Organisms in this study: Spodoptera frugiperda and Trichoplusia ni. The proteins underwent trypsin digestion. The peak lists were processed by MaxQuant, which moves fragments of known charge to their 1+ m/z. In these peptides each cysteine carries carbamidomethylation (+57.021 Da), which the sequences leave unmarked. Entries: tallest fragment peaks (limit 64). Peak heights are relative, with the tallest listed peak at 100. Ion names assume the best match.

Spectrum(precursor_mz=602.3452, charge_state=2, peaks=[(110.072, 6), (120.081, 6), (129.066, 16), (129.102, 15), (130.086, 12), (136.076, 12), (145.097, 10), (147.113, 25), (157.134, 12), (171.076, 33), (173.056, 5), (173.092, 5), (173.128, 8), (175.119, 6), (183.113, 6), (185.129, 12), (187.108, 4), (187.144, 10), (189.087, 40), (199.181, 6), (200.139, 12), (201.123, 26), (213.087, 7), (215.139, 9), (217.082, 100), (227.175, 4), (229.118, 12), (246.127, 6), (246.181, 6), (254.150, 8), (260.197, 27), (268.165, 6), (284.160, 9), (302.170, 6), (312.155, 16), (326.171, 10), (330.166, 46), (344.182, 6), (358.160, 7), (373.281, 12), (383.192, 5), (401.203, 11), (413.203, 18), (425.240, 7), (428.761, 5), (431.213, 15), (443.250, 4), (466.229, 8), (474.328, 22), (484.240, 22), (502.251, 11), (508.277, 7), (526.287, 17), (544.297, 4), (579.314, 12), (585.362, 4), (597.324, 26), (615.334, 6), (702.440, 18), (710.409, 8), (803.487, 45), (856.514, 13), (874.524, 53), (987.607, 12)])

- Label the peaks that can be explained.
  y1-H2O = 129.102, y1-NH3 = 130.086, internal AT-CO = 145.097, y1 = 147.113, internal IA-CO = 157.134, internal AT = 173.092, internal TV-CO = 173.128, internal TV-H2O = 183.113, internal IA = 185.129, internal TI-CO = 187.144, a2 = 189.087, internal II-CO = 199.181, internal TV = 201.123, internal TI = 215.139, b2 = 217.082, internal II = 227.175, internal DI = 229.118, y2 = 260.197, a3 = 302.170, b3-H2O = 312.155, internal ETI-H2O = 326.171, b3 = 330.166, internal ETI = 344.182, y3 = 373.281, b4-H2O = 383.192, b4 = 401.203, y8-H2O²⁺ = 428.761, internal TVET = 431.213, internal VETI = 443.250, y4 = 474.328, b5-H2O = 484.240, b5 = 502.251, y5-H2O = 585.362, y6 = 702.440, y7 = 803.487, y8-H2O = 856.514, y8 = 874.524, y9 = 987.607

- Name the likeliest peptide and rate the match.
  TDIATVETIIK
Probability correct: 0.99

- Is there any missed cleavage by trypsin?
  None.

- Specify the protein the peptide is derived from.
  Ubiquitin carboxyl-terminal hydrolase (LOC118271677, A0A9R0DNA6, Spodoptera frugiperda), residues 168 to 178; number of other genes with the same peptide: 1.

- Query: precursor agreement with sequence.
  The m/z should be 602.3452 in theory, so the error is 0.0 ppm.